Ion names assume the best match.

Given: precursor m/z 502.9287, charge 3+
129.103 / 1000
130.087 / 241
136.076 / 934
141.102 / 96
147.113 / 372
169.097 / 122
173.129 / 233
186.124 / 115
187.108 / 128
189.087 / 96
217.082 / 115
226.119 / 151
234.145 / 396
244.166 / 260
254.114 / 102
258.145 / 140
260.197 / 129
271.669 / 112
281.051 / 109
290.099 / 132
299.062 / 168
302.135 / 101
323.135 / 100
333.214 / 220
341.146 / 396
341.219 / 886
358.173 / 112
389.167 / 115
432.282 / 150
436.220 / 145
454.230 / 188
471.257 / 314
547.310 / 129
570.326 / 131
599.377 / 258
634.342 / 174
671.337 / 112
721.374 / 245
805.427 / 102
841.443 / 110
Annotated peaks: y1 +K 147.113; y2 +S 234.145; y3 +V 333.214; y4 +V 432.282; y5 +D 547.310; y6 +S 634.342; y7 +S 721.374; b3 +(+57.02)-DGK 358.173; b4 +L 471.257; b5 +V 570.326; y1-H2O 129.103; y1-NH3 130.087; b3-NH3 341.146; b4-NH3 454.230; SSD internal 290.099; SDV internal 302.135; SSDV internal 389.167
Leading candidate: (+57.02)-DGKLVSESSDVVSK
Probability correct: 40%
Competing matches: DGK(+57.02)LVSESSDVVSK - 30%
Same sequence; the site is what is uncertain.

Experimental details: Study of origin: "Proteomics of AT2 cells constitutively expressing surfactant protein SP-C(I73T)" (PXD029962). Organism: Mus musculus. The sample: strain: C57BL/6J; material: isolated lung alveolar type 2 cells; genotype: wild type (WT/CreERT). Proteins were cut into peptides with trypsin. Instrument: Q Exactive HF (fragmentation by HCD).